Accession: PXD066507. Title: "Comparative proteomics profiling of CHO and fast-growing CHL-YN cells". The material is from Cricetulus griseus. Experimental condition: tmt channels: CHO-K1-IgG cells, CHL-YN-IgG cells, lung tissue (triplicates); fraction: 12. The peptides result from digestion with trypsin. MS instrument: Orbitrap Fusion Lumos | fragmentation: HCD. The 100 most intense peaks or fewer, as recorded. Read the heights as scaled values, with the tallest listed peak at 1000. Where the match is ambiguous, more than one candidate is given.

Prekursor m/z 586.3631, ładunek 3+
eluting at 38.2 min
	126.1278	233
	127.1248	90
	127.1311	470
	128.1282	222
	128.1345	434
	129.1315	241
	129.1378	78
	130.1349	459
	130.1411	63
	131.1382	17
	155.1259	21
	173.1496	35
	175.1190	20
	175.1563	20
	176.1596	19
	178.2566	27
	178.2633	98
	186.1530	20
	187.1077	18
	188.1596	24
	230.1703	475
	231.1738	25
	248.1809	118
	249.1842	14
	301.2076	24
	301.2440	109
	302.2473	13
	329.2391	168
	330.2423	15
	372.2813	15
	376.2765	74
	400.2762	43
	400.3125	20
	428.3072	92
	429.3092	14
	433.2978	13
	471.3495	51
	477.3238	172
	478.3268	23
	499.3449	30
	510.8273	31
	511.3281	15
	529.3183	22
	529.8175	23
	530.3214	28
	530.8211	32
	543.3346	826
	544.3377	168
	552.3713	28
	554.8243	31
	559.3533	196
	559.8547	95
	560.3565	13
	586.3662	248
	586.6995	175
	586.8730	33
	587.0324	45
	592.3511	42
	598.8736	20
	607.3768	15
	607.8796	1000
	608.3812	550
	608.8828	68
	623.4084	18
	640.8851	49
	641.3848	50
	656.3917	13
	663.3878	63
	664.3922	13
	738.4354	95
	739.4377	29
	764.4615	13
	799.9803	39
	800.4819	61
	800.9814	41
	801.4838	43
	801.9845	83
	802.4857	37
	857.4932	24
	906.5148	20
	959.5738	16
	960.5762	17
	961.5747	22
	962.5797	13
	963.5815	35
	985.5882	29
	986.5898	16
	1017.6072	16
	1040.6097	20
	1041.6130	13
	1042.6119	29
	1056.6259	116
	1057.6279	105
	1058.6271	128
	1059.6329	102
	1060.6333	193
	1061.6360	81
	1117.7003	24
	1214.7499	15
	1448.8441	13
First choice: (tmt)-VVDPPK(tmt)ADTK(tmt)
Posterior probability: 99%
Other contenders: nothing close
Modifications: a TMT 6/10/11-plex tag on the N-terminus, a TMT 6/10/11-plex tag on K6 and a TMT 6/10/11-plex tag on K10
Formula: C71[13C]12H140N15[15N]3O22
Calculated mass: 1756.0703 Da
Cleavages seen: 9 of 9
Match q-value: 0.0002
Neutral mass: 1756.067 Da
Stretches of unproven order: none
Assignments: 607.8796 (y7++), 543.3346 (b3), 608.3812 (y7++ isotope), 230.1703 (tag ion), 127.1311 (tag reporter), 130.1349 (tag reporter), 128.1345 (tag reporter), 586.3662 (precursor+++), 129.1315 (tag reporter), 126.1278 (tag reporter), 128.1282 (tag reporter), 559.3533 (y6++), 586.6995 (precursor+++ isotope), 477.3238 (y2), 329.2391 (b1), 544.3377 (b3 isotope), 301.2440 (a1), 559.8547 (y6++ isotope), 738.4354 (internal PPK(tmt)AD), 428.3072 (b2), 127.1248 (tag reporter), 129.1378 (tag reporter), 376.2765 (y1), 608.8828 (y7++ 2nd isotope), 130.1411 (tag reporter), 663.3878 (y4), 641.3848 (internal PK(tmt)AD), 640.8851 (b8++), 587.0324 (precursor+++ 2nd isotope), 592.3511 (y3), 510.8273 (y5++), 739.4377 (internal PPK(tmt)AD isotope), 552.3713 (internal PPK(tmt)), 231.1738 (tag ion isotope), 1117.7003 (y6), 478.3268 (y2 isotope), 598.8736 (y7-H2O++), 400.3125 (a2), 623.4084 (internal PPK(tmt)A), 131.1382 (tag reporter), 1214.7499 (y7), 511.3281 (y5++ isotope), 330.2423 (b1 isotope), 429.3092 (b2 isotope), 560.3565 (y6++ 2nd isotope), 302.2473 (a1 isotope), 664.3922 (y4 isotope), 656.3917 (y8-H2O++)